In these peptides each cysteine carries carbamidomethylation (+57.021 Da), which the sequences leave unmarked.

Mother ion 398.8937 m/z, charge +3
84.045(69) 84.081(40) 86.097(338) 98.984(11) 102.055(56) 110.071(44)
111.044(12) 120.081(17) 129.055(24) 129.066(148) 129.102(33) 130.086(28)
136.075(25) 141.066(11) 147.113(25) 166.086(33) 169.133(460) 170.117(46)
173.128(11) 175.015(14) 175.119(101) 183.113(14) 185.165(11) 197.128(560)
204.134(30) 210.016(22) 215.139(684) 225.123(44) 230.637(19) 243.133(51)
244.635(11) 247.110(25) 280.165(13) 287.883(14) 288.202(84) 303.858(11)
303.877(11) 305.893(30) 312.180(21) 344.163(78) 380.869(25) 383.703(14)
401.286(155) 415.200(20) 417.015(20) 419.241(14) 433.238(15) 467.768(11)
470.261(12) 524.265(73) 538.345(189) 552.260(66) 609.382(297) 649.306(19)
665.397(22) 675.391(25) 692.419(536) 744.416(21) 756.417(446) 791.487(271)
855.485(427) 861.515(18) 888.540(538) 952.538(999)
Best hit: EIPVM[+15.9949]AHLLR (confident, 99%)
Monoisotopic mass: 1193.6591 Da; Precursor error: +0.2 ppm; Cleavages seen: 8 of 9; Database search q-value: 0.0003; Neutral mass: 1193.659 Da
Peak identities: 84.045 E-H2O immonium, 86.097 L/I immonium, 102.055 a1, 110.071 H immonium, 169.133 internal PV-CO, 175.119 y1, 197.128 internal PV, 215.139 a2, 225.123 b2-H2O, 243.133 b2, 247.110 internal VM[+15.9949], 288.202 y2, 344.163 internal PVM[+15.9949], 401.286 y3, 415.200 internal PVM[+15.9949]A, 538.345 y4, 552.260 internal PVM[+15.9949]AH, 609.382 y5, 692.419 y6-CH4SO, 756.417 y6, 791.487 y7-CH4SO, 855.485 y7, 888.540 y8-CH4SO, 952.538 y8

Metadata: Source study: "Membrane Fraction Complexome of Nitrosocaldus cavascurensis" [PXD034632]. Organism(s): Candidatus Nitrosocaldus cavascurensis. Proteins were proteolysed with trypsin. Mass spectrometer used: Q Exactive HF. Processing: isotope clusters collapsed and converted to charge 1; other peaks left as measured.